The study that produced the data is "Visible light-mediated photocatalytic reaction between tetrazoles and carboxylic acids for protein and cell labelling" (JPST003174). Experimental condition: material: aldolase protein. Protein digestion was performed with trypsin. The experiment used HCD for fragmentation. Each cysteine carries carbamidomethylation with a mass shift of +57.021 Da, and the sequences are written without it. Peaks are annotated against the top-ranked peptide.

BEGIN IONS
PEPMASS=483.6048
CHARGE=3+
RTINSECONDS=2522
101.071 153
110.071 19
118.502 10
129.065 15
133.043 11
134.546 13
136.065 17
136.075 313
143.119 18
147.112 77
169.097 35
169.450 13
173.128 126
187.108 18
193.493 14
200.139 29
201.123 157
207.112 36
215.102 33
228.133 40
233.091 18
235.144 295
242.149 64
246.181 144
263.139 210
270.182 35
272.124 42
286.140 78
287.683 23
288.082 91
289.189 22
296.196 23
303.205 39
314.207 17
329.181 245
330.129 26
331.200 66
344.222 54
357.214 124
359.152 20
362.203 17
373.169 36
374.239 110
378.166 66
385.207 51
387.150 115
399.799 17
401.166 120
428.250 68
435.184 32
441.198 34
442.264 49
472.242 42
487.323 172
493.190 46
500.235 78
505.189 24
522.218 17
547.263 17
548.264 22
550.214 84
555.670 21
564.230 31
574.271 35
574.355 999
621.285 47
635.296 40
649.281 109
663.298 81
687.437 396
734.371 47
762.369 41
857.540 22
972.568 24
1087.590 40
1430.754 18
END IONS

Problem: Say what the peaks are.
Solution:
147.112 → y1 +K
246.181 → y2 +V
374.239 → y3 +Q
487.323 → y4 +L
574.355 → y5 +S
287.683 → y5^2
687.437 → y6 +I
344.222 → y6^2
857.540 → y8 +GL
972.568 → y9 +D
1087.590 → y10 +D
263.139 → b2 +VY
362.203 → b3 +V
649.281 → b6 +DDG
762.369 → b7 +L
357.214 → y3-NH3
235.144 → a2
621.285 → a6
734.371 → a7
173.128 → internal IS-CO
187.108 → internal VD-CO
200.139 → internal QV-CO
201.123 → internal IS
215.102 → internal VD
228.133 → internal QV
242.149 → internal LQ
286.140 → internal DGL
288.082 → internal DDG
296.196 → internal LIS-H2O
314.207 → internal LIS
329.181 → internal SLQ
330.129 → internal VDD
378.166 → internal YVD
387.150 → internal VDDG
401.166 → internal DDGL
428.250 → internal SLQV
442.264 → internal ISLQ
493.190 → internal YVDD
101.071 → imm. Q
136.075 → imm. Y

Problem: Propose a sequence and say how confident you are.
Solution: VYVDDGLISLQVK
Est. probability: 0.99

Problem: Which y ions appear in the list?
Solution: y1, y2, y3, y4, y5, y6, y8, y9 and y10.